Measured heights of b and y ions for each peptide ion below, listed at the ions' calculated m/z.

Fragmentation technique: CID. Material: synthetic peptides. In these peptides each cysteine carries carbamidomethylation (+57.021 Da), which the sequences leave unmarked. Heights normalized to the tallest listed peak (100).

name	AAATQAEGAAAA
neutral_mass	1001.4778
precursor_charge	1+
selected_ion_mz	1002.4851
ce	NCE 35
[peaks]
489.2303 / 2 y(6)
514.2620 / 2 b(6)
560.2675 / 2 y(7)
643.3046 / 5 b(7)
688.3260 / 1 y(8)
700.3260 / 8 b(8)
771.3632 / 34 b(9)
789.3737 / 1 y(9)
842.4003 / 73 b(10)
860.4108 / 1 y(10)
913.4374 / 100 b(11)
$$$$

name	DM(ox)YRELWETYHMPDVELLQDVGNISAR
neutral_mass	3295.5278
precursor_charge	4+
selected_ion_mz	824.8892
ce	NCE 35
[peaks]
246.1561 / 3 y(2)
333.1881 / 10 y(3)
412.6840 / 1 b(6)^2
446.2722 / 3 y(4)
480.2489 / 7 y(9)^2
505.7237 / 2 b(7)^2
536.7909 / 3 y(10)^2
560.3151 / 11 y(5)
570.2449 / 1 b(8)^2
582.2341 / 2 b(4)
593.3329 / 1 y(11)^2
617.3365 / 51 y(6)
620.7688 / 2 b(9)^2
628.5958 / 2 b(14)^3
631.9877 / 2 y(17)^3
661.6186 / 5 b(15)^3
686.3422 / 2 y(18)^3
702.3005 / 2 b(10)^2
704.6328 / 8 b(16)^3
707.3884 / 3 y(13)^2
711.2767 / 4 b(5)
716.4050 / 20 y(7)
720.0248 / 2 y(19)^3
742.3275 / 52 b(17)^3
763.0389 / 4 y(20)^3
764.9019 / 6 y(14)^2
770.8299 / 7 b(11)^2
780.0222 / 11 b(18)^3
813.4283 / 12 y(15)^2
831.4319 / 9 y(8)
836.3502 / 6 b(12)^2
861.0507 / 38 b(20)^3
862.7601 / 5 y(22)^3
878.9485 / 4 y(16)^2
884.8765 / 7 b(13)^2
894.0734 / 17 b(21)^3
905.7743 / 2 y(23)^3
913.0806 / 13 b(22)^3
942.3900 / 10 b(14)^2
947.4780 / 5 y(17)^2
951.0949 / 15 b(23)^3
957.8080 / 2 y(24)^3
959.4905 / 21 y(9)
988.7896 / 92 b(24)^3
991.9242 / 19 b(15)^2
1010.4400 / 3 b(7)
1012.1624 / 14 y(25)^3
1017.8003 / 46 b(25)^3
1029.0096 / 2 y(18)^2
1041.4794 / 8 b(26)^3
1056.4456 / 71 b(16)^2
1061.1742 / 2 y(26)^3
1072.5746 / 4 y(10)
1079.5334 / 3 y(19)^2
1112.9875 / 100 b(17)^2
1139.4827 / 2 b(8)
1144.0548 / 3 y(20)^2
1169.5295 / 41 b(18)^2
1185.6586 / 2 y(11)
1233.5588 / 6 b(19)^2
1291.0724 / 17 b(20)^2
1340.6066 / 3 b(21)^2
1369.1173 / 1 b(22)^2
$$$$

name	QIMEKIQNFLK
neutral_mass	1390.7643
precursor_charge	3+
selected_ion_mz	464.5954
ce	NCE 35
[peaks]
147.1128 / 3 y(1)
242.1499 / 3 b(2)
261.1577 / 6 y(4)^2
381.7291 / 14 y(6)^2
445.7766 / 22 y(7)^2
502.2330 / 6 b(4)
510.2979 / 36 y(8)^2
521.3082 / 8 y(4)
566.7946 / 8 b(9)^2
575.8181 / 100 y(9)^2
623.3367 / 11 b(10)^2
632.3601 / 6 y(10)^2
649.3668 / 11 y(5)
762.4509 / 3 y(6)
$$$$